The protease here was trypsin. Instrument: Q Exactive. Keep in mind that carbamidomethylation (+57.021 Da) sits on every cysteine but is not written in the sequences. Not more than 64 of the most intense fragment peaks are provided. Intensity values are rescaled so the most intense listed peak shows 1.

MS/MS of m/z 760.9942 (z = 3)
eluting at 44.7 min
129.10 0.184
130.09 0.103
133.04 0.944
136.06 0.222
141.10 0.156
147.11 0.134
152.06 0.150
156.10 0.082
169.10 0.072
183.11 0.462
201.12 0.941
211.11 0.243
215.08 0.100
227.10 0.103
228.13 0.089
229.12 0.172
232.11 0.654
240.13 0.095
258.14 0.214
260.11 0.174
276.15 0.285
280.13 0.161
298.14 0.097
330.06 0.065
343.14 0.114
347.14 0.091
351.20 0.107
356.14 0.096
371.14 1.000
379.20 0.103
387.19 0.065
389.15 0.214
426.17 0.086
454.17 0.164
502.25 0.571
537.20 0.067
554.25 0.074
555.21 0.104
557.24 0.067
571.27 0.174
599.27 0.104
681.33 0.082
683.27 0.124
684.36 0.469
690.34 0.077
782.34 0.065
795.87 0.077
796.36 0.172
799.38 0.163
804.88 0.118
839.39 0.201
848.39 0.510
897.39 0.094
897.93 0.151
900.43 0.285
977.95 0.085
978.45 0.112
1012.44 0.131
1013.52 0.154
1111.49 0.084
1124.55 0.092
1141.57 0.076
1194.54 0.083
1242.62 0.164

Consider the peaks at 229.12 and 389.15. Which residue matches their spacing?
The separation is 160.03, consistent with cysteine (C) with carbamidomethylation at residue mass 160.03.

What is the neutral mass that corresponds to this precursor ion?
By the relation M = (m/z − 1.00728) × 3, M is 2279.961 Da.

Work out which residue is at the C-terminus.
Lysine, i.e. K.

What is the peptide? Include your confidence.
EVCVSGGDHTQLTDLS[Phospho]PEEK (prob. 99%)

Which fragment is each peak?
y1-H2O 129.10, y1-NH3 130.09, imm C(cam) 133.04, y1 147.11, a2 201.12, b2-H2O 211.11, int(PE) 227.10, b2 229.12, int(VC-CO) 232.11, y2-H2O 258.14, int(VC) 260.11, y2 276.15, int(CVS) 347.14, int(PEE) 356.14, b3-H2O 371.14, y3-H2O 387.19, b3 389.15, y4 502.25, b5-H2O 557.24, y5-H3PO4 571.27, y6-H3PO4 684.36, y12-H3PO4++ 690.34, y6 782.34, y7-H3PO4 799.38, y15-H3PO4++ 804.88, y16-H3PO4++ 848.39, y16++ 897.39, y17-H3PO4++ 897.93, y8-H3PO4 900.43, y18-H3PO4++ 977.95, y18-H3PO4++ 13C 978.45, y9-H3PO4 1013.52, y9 1111.49, y10-H3PO4 1141.57, y11-H3PO4 1242.62

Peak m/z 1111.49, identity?
That peak, m/z 1111.49, is y9: the last 9 residues (LTDLSPEEK), charge 1+.

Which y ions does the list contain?
y1, y2, y4, y6, y9 and y16.

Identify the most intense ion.
m/z: 371.14 | Ion: b3-H2O | Description: the first 3 residues (EVC), charge 1+ after loss of water